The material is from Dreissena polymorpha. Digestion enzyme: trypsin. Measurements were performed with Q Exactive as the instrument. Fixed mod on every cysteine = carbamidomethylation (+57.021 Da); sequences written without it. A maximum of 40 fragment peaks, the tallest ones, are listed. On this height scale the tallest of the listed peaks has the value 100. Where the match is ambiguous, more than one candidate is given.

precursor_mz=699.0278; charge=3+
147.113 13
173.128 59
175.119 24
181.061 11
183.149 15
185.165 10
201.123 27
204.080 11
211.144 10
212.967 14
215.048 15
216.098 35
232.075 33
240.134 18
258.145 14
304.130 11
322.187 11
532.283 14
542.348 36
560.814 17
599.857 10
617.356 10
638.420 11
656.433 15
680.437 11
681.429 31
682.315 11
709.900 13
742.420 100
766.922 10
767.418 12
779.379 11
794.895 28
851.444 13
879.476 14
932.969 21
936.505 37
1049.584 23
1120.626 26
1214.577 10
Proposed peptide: SITNM(+15.99)NGGAIALGHPLAASGAR 99%
PTMs: oxidation on M5; Molecular formula: C87H147N29O29S; Explained intensity: 55%; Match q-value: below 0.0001; Protein match: Mitochondrial 3-ketoacyl-coa thiolase (DPMN_008950, A0A9D4N0A8); Location: 342-363; Order taken from the database: S1-I2, T3-M5, G7-A9, P15-L16, A17-A21
Fragment ions: 173.13 a2+, 175.12 y1+, 183.15 internal-PL-CO, 201.12 b2+, 211.14 internal-PL, 216.10 internal-TN, 532.28 y6+, 560.81 y12++, 617.36 y13++, 709.90 y16++, 742.42 y8+, 766.92 y17++, 767.42 y17++ isotope, 879.48 y9+, 936.51 y10+, 1049.58 y11+, 1120.63 y12+